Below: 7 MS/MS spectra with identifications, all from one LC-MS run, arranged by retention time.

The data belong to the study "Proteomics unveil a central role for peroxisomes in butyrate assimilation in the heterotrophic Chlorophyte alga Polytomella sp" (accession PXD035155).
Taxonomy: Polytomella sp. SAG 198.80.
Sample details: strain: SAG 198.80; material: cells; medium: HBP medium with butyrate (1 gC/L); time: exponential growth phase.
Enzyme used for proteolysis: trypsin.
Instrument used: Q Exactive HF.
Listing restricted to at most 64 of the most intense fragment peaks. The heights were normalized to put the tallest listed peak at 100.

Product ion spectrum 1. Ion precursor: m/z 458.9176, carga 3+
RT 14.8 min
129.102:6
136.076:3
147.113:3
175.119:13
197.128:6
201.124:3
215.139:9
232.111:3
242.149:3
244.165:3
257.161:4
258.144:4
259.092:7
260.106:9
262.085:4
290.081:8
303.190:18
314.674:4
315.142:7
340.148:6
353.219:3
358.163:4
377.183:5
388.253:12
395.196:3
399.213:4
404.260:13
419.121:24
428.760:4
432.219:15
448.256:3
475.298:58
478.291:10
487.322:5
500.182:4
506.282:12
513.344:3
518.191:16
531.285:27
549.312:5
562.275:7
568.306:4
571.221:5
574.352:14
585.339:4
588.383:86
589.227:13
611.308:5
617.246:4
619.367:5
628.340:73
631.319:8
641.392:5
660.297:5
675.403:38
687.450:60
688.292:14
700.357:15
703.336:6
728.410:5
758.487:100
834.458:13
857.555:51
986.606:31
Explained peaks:
- 175.119: y1
- 404.260: y3
- 475.298: y4
- 588.383: y5
- 687.450: y6
- 758.487: y7
- 857.555: y8
- 986.606: y9
- 260.106: b2
- 518.191: b4
- 688.292: b6
- 500.182: b4-H2O
- 232.111: a2
- 660.297: a6
- 259.092: internal EE
- 262.085: internal C[+57.0215]E-CO
- 290.081: internal C[+57.0215]E
- 340.148: internal EEV-H2O
- 358.163: internal EEV
- 419.121: internal C[+57.0215]EE
What it could be:
  VC[+57.0215]EEVAVIATKR (confidence 99%)

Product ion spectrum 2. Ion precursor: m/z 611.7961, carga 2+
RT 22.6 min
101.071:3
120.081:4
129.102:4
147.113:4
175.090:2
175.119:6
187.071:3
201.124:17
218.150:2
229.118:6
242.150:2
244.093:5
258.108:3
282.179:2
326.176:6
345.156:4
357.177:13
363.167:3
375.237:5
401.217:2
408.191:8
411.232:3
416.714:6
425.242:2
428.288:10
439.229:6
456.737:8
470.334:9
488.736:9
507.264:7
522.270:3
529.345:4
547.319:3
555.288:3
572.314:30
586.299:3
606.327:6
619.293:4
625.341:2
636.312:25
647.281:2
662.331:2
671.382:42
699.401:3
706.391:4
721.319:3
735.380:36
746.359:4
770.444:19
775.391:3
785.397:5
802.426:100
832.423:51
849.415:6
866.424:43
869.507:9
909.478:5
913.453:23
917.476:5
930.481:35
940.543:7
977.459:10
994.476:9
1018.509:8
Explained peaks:
- 147.113: y1
- 408.191: y3
- 507.264: y4
- 606.327: y5
- 832.423: y7
- 416.714: y7²⁺
- 187.071: b2
- 244.093: b3
- 129.102: y1-H2O
- 1018.509: y9-H2O
- 425.242: internal PEVV
- 120.081: imm. F
What it could be:
  ADGFPEVVC[+57.0215]TK (confidence 90%)

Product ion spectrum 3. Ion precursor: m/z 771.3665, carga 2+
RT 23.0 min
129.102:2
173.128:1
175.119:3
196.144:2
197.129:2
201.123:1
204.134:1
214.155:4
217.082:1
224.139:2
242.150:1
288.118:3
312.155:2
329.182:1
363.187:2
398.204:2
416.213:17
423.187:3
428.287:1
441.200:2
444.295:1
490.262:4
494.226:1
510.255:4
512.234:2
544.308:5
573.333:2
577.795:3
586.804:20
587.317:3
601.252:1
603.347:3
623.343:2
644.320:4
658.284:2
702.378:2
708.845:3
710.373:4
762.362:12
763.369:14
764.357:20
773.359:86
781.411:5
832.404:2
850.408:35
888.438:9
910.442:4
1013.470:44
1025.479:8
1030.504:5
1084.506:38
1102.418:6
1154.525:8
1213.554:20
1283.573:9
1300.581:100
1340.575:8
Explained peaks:
- 175.119: y1
- 490.262: y4
- 603.347: y5
- 763.369: y6
- 850.408: y7
- 1013.470: y8
- 1084.506: y9
- 1213.554: y10
- 1300.581: y11
- 242.150: b2
- 329.182: b3
- 832.404: y7-H2O
- 224.139: b2-H2O
- 312.155: b3-NH3
- 441.200: b4-NH3
- 512.234: b5-NH3
- 214.155: a2
- 762.362: p-H2O²⁺
- 173.128: internal LS-CO
- 201.123: internal LS
- 217.082: internal SE
- 288.118: internal SEA
What it could be:
  QLSEAYSC[+57.0215]LSVER (confidence 99%)

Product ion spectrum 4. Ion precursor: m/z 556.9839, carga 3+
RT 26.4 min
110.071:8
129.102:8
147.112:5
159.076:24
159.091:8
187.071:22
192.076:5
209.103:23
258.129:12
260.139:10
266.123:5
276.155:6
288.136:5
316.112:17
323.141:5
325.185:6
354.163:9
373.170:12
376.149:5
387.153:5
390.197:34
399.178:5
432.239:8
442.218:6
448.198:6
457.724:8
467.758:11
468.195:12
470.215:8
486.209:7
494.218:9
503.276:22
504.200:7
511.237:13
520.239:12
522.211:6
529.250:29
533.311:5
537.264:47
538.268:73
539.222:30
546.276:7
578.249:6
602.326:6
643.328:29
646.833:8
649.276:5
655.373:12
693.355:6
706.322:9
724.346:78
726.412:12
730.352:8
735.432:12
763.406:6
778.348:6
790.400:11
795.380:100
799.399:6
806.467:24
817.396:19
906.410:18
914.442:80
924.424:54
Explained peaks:
- 147.112: y1
- 735.432: y7
- 806.467: y8
- 655.373: b6
- 726.412: b7
- 432.239: b8²⁺
- 467.758: b9²⁺
- 503.276: b10²⁺
- 129.102: y1-H2O
- 646.833: b13-H2O²⁺
- 110.071: imm. H
What it could be:
  KGQILDAHAAAFSLVK (confidence 90%)

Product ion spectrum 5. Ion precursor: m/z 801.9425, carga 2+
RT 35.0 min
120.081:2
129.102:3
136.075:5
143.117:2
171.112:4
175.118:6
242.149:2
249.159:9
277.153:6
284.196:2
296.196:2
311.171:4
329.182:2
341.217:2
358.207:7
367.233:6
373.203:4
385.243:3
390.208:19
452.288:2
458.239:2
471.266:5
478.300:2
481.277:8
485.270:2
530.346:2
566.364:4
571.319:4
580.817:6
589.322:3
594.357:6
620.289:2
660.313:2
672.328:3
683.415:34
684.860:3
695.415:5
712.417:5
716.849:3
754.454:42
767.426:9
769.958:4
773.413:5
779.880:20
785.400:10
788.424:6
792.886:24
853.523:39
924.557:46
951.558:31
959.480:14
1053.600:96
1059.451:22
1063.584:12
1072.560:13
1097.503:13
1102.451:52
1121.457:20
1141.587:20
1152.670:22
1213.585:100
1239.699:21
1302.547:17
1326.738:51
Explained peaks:
- 175.118: y1
- 683.415: y7
- 754.454: y8
- 853.523: y9
- 924.557: y10
- 1053.600: y11
- 1152.670: y12
- 1239.699: y13
- 1326.738: y14
- 277.153: b2
- 249.159: a2
- 143.117: internal AV-CO
- 171.112: internal AV
- 242.149: internal AVA
- 284.196: internal IAV
- 452.288: internal PIAVA
- 136.075: imm. Y
What it could be:
  YLSSVEAVAPIAVAGR (confidence 99%)

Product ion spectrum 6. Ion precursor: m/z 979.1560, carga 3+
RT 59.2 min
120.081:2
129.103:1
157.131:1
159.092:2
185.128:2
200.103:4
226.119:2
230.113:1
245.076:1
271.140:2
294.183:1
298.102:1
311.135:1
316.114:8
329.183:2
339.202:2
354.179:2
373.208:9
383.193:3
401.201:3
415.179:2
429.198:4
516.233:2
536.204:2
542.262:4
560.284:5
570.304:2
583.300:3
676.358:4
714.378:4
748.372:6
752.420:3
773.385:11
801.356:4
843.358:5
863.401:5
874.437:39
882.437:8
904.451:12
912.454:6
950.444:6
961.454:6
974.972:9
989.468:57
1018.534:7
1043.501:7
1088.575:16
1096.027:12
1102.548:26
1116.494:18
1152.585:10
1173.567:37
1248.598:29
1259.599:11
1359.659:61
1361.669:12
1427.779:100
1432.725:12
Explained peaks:
- 748.372: y6
- 863.401: y7
- 1248.598: y11
- 1361.669: y12
- 1432.725: y13
- 974.972: y18²⁺
- 1096.027: y20²⁺
- 1152.585: y21²⁺
- 185.128: b2
- 129.103: y1-H2O
- 1102.548: y9-H2O
- 1173.567: y10-H2O
- 773.385: y14-H2O²⁺
- 157.131: a2
- 329.183: internal AEK
- 429.198: internal ELAD
- 120.081: imm. F
What it could be:
  ALFTQALELADQAMAIGAEKDQEESKK (confidence 90%)

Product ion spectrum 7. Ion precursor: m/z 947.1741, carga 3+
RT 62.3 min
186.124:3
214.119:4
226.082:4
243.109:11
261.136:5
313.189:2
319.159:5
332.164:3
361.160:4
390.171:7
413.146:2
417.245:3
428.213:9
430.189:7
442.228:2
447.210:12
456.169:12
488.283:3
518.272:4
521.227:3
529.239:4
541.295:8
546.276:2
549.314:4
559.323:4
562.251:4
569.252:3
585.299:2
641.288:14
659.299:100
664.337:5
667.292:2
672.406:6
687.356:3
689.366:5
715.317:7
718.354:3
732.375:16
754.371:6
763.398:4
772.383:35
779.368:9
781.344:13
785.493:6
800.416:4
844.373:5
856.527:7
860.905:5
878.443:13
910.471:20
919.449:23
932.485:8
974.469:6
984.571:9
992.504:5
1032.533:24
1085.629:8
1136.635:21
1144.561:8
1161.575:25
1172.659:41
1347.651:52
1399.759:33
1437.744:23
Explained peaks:
- 417.245: y5
- 488.283: y6
- 559.323: y7
- 672.406: y8
- 785.493: y9
- 856.527: y10
- 984.571: y12
- 1085.629: y13
- 1172.659: y14
- 214.119: b2
- 313.189: b3
- 428.213: b4
- 541.295: b5
- 186.124: a2
What it could be:
  NVVDIVGTGGDGIGSVNISTGAAILAAAAGAK (confidence 90%)